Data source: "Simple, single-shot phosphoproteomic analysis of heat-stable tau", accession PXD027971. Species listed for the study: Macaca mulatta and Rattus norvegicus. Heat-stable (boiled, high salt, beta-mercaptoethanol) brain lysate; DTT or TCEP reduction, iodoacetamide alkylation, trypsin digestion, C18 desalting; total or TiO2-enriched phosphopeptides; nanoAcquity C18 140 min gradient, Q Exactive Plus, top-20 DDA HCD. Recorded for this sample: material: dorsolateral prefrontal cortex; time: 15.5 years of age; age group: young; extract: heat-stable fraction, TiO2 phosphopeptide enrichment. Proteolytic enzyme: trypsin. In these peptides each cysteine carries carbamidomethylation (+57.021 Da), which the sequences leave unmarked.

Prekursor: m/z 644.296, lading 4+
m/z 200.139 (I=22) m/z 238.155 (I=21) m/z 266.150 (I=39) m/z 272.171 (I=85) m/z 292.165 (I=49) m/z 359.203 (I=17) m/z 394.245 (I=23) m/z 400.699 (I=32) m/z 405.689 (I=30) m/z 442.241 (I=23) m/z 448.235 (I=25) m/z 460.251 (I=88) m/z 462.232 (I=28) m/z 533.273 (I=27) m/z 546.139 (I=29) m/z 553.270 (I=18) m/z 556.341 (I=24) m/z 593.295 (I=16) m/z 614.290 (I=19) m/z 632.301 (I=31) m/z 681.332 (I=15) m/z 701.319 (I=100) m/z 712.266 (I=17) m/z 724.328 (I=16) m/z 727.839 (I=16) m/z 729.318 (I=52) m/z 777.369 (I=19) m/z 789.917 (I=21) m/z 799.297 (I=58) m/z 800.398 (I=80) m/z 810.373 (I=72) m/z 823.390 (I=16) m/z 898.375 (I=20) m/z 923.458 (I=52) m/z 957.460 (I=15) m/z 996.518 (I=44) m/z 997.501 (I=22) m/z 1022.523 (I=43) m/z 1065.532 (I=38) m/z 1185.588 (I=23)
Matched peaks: [(200.14, "b2"), (272.17, "y2"), (292.17, "int. YK"), (359.20, "y3"), (400.70, "y8-H3PO4(2+)"), (405.69, "b8(2+)"), (442.24, "y4-H2O"), (460.25, "y4"), (462.23, "b9(2+)"), (553.27, "b5"), (593.30, "b11(2+)"), (614.29, "y6-H2O"), (632.30, "y6"), (681.33, "b7"), (701.32, "y7-H3PO4"), (727.84, "y13-H3PO4(2+)"), (777.37, "y14-H3PO4(2+)"), (789.92, "b15-H3PO4(2+)"), (799.30, "y7"), (810.37, "b8"), (923.46, "b9"), (996.52, "y10-H3PO4"), (1022.52, "b10"), (1185.59, "b11")]
Candidate: AKTDHGAEIVYKS[Phospho]PVVS[Phospho]GDTSPR
Confidence in the match: medium
Other candidates: AKTDHGAEIVYKS[Phospho]PVVSGDT[Phospho]SPR (very low); AKTDHGAEIVYKS[Phospho]PVVSGDTS[Phospho]PR (very low)